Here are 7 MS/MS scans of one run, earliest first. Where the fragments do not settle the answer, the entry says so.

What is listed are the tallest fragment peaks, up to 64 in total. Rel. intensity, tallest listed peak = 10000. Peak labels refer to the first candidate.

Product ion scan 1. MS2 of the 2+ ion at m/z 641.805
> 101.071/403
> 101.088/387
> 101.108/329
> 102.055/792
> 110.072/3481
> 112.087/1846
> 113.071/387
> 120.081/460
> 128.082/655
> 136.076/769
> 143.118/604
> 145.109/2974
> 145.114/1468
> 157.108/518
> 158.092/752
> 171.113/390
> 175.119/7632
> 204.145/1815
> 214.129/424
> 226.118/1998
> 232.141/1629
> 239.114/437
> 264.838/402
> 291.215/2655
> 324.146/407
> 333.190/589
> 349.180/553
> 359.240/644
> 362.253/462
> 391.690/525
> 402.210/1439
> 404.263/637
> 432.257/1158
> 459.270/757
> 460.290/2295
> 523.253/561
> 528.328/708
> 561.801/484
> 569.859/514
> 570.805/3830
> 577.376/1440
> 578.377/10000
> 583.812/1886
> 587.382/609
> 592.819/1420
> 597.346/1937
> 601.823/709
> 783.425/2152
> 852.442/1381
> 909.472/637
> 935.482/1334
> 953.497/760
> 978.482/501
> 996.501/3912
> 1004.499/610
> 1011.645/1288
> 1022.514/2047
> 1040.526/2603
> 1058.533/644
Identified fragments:
m/z 175.119: y1
m/z 359.240: y3
m/z 460.290: y4
m/z 597.346: y5
m/z 783.425: y6
m/z 232.141: b1
m/z 333.190: b2
m/z 157.108: y1-18
m/z 158.092: y1-17
m/z 852.442: y7-98
m/z 953.497: y8-98
m/z 402.210: b3-98
m/z 204.145: a1
m/z 592.819: precursor-98^2
m/z 110.072: imm(H)
m/z 112.087: imm(R-17)
m/z 145.109: intact tag
Rank 1: (+144.10)-STS(+79.97)WHTALR
Confidence in the match: high
Not ruled out: -
Modifications: an iTRAQ 4-plex tag on the N-terminus and phosphorylation on S3 | Share of listed intensity explained: 39% | Protein match: Triple functional domain protein (Trio, Q0KL02) | Residues: 2632-2640

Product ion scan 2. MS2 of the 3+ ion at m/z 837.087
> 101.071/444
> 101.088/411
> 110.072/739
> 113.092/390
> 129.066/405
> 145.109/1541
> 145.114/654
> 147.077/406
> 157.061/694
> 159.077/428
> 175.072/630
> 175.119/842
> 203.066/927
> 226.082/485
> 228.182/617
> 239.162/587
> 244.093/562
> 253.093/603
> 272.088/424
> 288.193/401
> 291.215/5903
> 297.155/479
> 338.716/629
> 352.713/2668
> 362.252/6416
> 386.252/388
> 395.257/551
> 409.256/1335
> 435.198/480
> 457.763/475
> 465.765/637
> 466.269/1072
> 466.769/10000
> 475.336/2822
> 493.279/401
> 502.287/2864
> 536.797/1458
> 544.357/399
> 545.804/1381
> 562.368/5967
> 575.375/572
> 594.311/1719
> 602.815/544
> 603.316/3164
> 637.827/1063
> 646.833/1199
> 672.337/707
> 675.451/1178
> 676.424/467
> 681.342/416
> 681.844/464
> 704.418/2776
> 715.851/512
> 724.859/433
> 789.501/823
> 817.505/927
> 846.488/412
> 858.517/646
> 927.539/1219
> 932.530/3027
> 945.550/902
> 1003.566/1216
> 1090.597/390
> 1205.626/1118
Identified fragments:
m/z 291.215: y1
m/z 362.252: y2
m/z 475.336: y3
m/z 562.368: y4
m/z 675.451: y5
m/z 789.501: y6
m/z 575.375: b3
m/z 288.193: b3^2
m/z 704.418: b4
m/z 352.713: b4^2
m/z 817.505: b5
m/z 409.256: b5^2
m/z 932.530: b6
m/z 466.769: b6^2
m/z 1003.566: b7
m/z 502.287: b7^2
m/z 1090.597: b8
m/z 545.804: b8^2
m/z 1205.626: b9
m/z 603.316: b9^2
m/z 544.357: y4-18
m/z 858.517: y7-18
m/z 945.550: y8-18
m/z 457.763: b6-18^2
m/z 493.279: b7-18^2
m/z 536.797: b8-18^2
m/z 594.311: b9-18^2
m/z 637.827: b10-98^2
m/z 681.342: b11-98^2
m/z 724.859: b12-98^2
m/z 676.424: a4
m/z 147.077: internal SS-28
m/z 157.061: internal SS-18
m/z 159.077: internal SA
m/z 175.072: internal SS
m/z 203.066: internal SD
m/z 145.109: intact tag
m/z 681.844: b11-98^2 iso1
Rank 1: (+144.10)-K(+144.10)SAELDASDS(+79.97)SSSSNLSLAK(+144.10)
Confidence in the match: low
Not ruled out: (+144.10)-K(+144.10)SAELDASDSS(+79.97)SSSNLSLAK(+144.10), very low; (+144.10)-K(+144.10)SAELDASDSSSSS(+79.97)NLSLAK(+144.10), very low; (+144.10)-K(+144.10)SAELDASDSSS(+79.97)SSNLSLAK(+144.10), very low
Positional isomers that this scan does not fully resolve.
Protein match: MAP/microtubule affinity-regulating kinase 3 (Mark3, Q03141) | Residues: 367-386

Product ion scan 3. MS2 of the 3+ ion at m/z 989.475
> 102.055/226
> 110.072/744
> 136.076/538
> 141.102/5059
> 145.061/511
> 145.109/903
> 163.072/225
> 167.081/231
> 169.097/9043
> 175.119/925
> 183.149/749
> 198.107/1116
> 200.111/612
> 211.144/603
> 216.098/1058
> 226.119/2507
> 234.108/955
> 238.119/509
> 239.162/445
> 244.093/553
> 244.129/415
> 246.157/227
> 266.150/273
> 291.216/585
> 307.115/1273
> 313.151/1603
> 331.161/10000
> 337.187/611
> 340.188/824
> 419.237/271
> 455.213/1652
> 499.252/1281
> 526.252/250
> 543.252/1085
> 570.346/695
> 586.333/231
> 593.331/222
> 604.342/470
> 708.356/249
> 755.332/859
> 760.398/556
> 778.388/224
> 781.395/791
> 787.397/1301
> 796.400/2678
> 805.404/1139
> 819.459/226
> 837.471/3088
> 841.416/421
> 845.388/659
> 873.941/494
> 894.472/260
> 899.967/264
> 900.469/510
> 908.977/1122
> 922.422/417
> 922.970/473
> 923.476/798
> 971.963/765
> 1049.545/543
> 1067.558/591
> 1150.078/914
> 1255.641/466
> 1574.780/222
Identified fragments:
m/z 163.072: y2
m/z 234.108: y3
m/z 331.161: y4
m/z 499.252: y6
m/z 570.346: b4
m/z 845.388: b14^2
m/z 922.422: b16^2
m/z 971.963: b17^2
m/z 145.061: y2-18
m/z 216.098: y3-18
m/z 313.151: y4-18
m/z 837.471: b7-98
m/z 419.237: b7-98^2
m/z 1049.545: b9-98
m/z 796.400: b14-98^2
m/z 922.970: b17-98^2
m/z 1150.078: b21-98^2
m/z 226.119: internal PAG
m/z 266.150: internal PAP
m/z 337.187: internal APAP
m/z 340.188: internal PLE
m/z 455.213: internal PLED
m/z 526.252: internal PLEDA
m/z 543.252: internal PDSSR
m/z 593.331: internal PGVPLE
m/z 102.055: imm(E)
m/z 145.109: intact tag
m/z 923.476: b17-98^2 iso1
Rank 1: (+144.10)-RPTAPST(+79.97)PDSSRPDPGVPLEDAPAPAGS
Confidence in the match: low
Not ruled out: (+144.10)-RPTAPS(+79.97)TPDSSRPDPGVPLEDAPAPAGS, very low; (+144.10)-RPTAPSTPDSS(+79.97)RPDPGVPLEDAPAPAGS, very low; (+144.10)-RPTAPSTPDS(+79.97)SRPDPGVPLEDAPAPAGS, very low
Positional isomers that this scan does not fully resolve.
Protein match: Membralin (Tmem259, Q8CIV2) | Residues: 547-574

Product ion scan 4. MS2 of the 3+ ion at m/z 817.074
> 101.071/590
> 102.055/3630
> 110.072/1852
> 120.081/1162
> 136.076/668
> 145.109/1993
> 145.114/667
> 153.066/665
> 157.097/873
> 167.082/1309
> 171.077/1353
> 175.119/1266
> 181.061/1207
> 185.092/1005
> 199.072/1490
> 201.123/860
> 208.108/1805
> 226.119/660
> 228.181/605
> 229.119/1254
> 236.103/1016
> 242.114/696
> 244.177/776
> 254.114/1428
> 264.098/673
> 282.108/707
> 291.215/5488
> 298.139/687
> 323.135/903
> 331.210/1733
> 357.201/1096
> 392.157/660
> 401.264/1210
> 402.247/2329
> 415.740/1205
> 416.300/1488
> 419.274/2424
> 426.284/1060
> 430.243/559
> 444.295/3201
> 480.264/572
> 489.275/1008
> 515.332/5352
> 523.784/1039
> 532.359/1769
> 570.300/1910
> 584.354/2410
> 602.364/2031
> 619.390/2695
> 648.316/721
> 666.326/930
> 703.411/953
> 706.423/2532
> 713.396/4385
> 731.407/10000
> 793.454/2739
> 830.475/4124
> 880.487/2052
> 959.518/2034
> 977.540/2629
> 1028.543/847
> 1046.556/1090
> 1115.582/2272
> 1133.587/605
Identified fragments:
m/z 291.215: y1
m/z 419.274: y2
m/z 532.359: y3
m/z 619.390: y4
m/z 706.423: y5
m/z 793.454: y6
m/z 880.487: y7
m/z 977.540: y8
m/z 489.275: y8^2
m/z 244.177: b1
m/z 331.210: b2
m/z 444.295: b3
m/z 515.332: b4
m/z 602.364: b5
m/z 731.407: b6
m/z 830.475: b7
m/z 959.518: b8
m/z 1046.556: b9
m/z 401.264: y2-18
m/z 402.247: y2-17
m/z 480.264: y8-18^2
m/z 523.784: y9-98^2
m/z 1133.587: y10-98
m/z 426.284: b3-18
m/z 584.354: b5-18
m/z 713.396: b6-18
m/z 1028.543: b9-18
m/z 416.300: a3
m/z 703.411: a6
m/z 157.097: internal PS-28
m/z 167.082: internal PS-18
m/z 185.092: internal PS
m/z 201.123: internal SI
m/z 229.119: internal EV
m/z 101.071: imm(Q)
m/z 102.055: imm(E)
m/z 145.109: intact tag
Rank 1: (+144.10)-VSIASEVESTASS(+79.97)PSSSSLQK(+144.10)
Confidence in the match: medium
Not ruled out: (+144.10)-VSIASEVESTAS(+79.97)SPSSSSLQK(+144.10), very low
Positional isomers that this scan does not fully resolve.
Protein match: Copper-transporting ATPase 1 (Atp7a, Q64430) | Residues: 345-365

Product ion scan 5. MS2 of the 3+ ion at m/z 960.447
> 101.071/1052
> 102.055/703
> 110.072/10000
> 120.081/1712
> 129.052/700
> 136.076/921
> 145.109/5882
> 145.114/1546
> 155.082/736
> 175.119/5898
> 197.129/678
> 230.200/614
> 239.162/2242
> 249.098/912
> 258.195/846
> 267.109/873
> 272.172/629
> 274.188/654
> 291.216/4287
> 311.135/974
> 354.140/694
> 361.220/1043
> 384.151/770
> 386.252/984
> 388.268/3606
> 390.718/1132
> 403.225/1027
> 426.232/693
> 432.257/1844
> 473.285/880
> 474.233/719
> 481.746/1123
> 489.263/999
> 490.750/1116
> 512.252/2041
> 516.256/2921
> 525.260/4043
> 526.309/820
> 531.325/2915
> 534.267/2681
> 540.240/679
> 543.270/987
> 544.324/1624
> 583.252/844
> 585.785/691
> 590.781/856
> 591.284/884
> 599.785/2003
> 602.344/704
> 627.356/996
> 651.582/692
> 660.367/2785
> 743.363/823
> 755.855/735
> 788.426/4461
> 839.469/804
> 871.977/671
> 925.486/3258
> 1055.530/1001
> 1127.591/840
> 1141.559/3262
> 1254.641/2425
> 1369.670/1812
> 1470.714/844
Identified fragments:
m/z 175.119: y1
m/z 274.188: y2
m/z 361.220: y3
m/z 432.257: y4
m/z 531.325: y5
m/z 660.367: y6
m/z 788.426: y7
m/z 925.486: y8
m/z 1141.559: y10
m/z 1254.641: y11
m/z 1369.670: y12
m/z 1470.714: y13
m/z 258.195: b1
m/z 386.252: b2
m/z 473.285: b3
m/z 544.324: b4
m/z 583.252: b9^2
m/z 526.309: b4-18
m/z 627.356: b5-98
m/z 426.232: b7-98^2
m/z 490.750: b8-98^2
m/z 534.267: b9-98^2
m/z 599.785: b10-98^2
m/z 230.200: a1
m/z 249.098: internal HE-18
m/z 267.109: internal HE
m/z 354.140: internal SHE
m/z 101.071: imm(Q)
m/z 102.055: imm(E)
m/z 110.072: imm(H)
m/z 145.109: intact tag
Rank 1: (+144.10)-LQSAT(+79.97)SHESMLTDLSEHQEVASVR
Confidence in the match: low
Not ruled out: (+144.10)-LQSATS(+79.97)HESMLTDLSEHQEVASVR, very low
Positional isomers that this scan does not fully resolve.
Protein match: Rho GTPase-activating protein 7 (Dlc1, Q9R0Z9) | Residues: 135-158

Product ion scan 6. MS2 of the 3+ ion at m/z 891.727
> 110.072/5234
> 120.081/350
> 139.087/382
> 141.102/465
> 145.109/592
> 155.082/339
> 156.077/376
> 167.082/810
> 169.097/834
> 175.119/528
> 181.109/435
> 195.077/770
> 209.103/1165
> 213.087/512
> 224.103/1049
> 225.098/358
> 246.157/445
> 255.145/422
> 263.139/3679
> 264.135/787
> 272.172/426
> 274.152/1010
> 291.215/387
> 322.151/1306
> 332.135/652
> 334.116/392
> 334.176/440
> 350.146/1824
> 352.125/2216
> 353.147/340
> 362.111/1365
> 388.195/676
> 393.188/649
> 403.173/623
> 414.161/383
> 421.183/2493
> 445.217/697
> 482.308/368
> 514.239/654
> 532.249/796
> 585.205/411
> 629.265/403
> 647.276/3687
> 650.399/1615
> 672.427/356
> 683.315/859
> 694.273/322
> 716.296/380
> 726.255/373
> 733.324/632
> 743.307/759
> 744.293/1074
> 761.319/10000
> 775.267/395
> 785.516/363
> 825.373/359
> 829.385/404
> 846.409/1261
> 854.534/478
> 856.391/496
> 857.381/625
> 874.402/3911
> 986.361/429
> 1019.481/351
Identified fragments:
m/z 263.139: y2
m/z 334.176: y3
m/z 683.315: y6
m/z 274.152: b1
m/z 388.195: b2
m/z 445.217: b3
m/z 532.249: b4
m/z 647.276: b5
m/z 761.319: b6
m/z 874.402: b7
m/z 514.239: b4-18
m/z 629.265: b5-18
m/z 743.307: b6-18
m/z 744.293: b6-17
m/z 856.391: b7-18
m/z 857.381: b7-17
m/z 246.157: a1
m/z 733.324: a6
m/z 846.409: a7
m/z 141.102: internal AP-28
m/z 155.082: internal PG
m/z 169.097: internal AP
m/z 181.109: internal HA-28
m/z 209.103: internal HA
m/z 213.087: internal PD
m/z 350.146: internal PDH
m/z 414.161: internal PGSGD
m/z 421.183: internal PDHA
m/z 110.072: imm(H)
m/z 120.081: imm(F)
m/z 145.109: intact tag
Rank 1: (+144.10)-ENGSDNLPPSPGSGDQT(+79.97)LPDHAPF
Confidence in the match: low
Not ruled out: (+144.10)-ENGSDNLPPS(+79.97)PGSGDQTLPDHAPF, very low; (+144.10)-ENGSDNLPPSPGS(+79.97)GDQTLPDHAPF, very low
Positional isomers that this scan does not fully resolve.
Protein match: Tumor protein D54 (Tpd52l2, Q9CYZ2) | Residues: 197-220

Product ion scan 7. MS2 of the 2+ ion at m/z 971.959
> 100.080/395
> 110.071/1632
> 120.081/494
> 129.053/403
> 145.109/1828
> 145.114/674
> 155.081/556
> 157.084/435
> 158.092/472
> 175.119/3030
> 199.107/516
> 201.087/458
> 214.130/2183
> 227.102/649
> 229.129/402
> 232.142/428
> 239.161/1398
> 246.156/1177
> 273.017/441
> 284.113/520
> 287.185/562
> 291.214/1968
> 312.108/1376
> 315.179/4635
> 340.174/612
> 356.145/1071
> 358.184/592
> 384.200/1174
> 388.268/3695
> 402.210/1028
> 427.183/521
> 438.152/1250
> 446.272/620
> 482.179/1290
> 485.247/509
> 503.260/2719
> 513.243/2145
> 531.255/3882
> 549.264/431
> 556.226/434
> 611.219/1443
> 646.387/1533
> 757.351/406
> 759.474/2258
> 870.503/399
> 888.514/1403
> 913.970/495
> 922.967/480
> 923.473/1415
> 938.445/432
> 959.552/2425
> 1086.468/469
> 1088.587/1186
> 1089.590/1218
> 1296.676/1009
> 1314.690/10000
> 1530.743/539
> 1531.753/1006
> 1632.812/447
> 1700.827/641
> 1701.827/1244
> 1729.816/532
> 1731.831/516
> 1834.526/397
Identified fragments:
m/z 175.119: y1
m/z 246.156: y2
m/z 446.272: y4
m/z 646.387: y6
m/z 759.474: y7
m/z 888.514: y8
m/z 959.552: y9
m/z 1088.587: y10
m/z 1314.690: y12
m/z 312.108: b1
m/z 158.092: y1-17
m/z 229.129: y2-17
m/z 870.503: y8-18
m/z 1296.676: y12-18
m/z 315.179: b2-98
m/z 402.210: b3-98
m/z 482.179: b3-18
m/z 531.255: b4-98
m/z 611.219: b4-18
m/z 757.351: b6-98
m/z 1086.468: b9-98
m/z 284.113: a1
m/z 922.967: precursor-98^2
m/z 199.107: internal EP-28
m/z 201.087: internal EA
m/z 227.102: internal EP
m/z 356.145: internal EPE
m/z 427.183: internal PEEA
m/z 556.226: internal PEEAE
m/z 145.109: intact tag
m/z 1089.590: y10 iso1
Rank 1: (+144.10)-S(+79.97)TSEPEEAELSLSLAR
Confidence in the match: fairly high
Not ruled out: (+144.10)-ST(+79.97)SEPEEAELSLSLAR, very low
Positional isomers that this scan does not fully resolve.
Modifications: an iTRAQ 4-plex tag on the N-terminus and phosphorylation on S1 | Share of listed intensity explained: 60% | Protein match: LysM and putative peptidoglycan-binding domain-containing protein 2 (Lysmd2, Q9D7V2) | Residues: 31-46

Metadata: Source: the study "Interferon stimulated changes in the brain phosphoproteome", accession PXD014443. The sample derives from Mus musculus. Urea/thiourea lysis, reduction/alkylation, trypsin digestion, 4-plex iTRAQ labelling, phosphopeptide enrichment into single, multi and non-phosphorylated pools, offline HILIC fractionation (10 fractions), DDA on Q Exactive Plus. Sample details: material: primary astrocytes; extract: singly phosphorylated peptides; fraction: 2. Digestion was done with trypsin.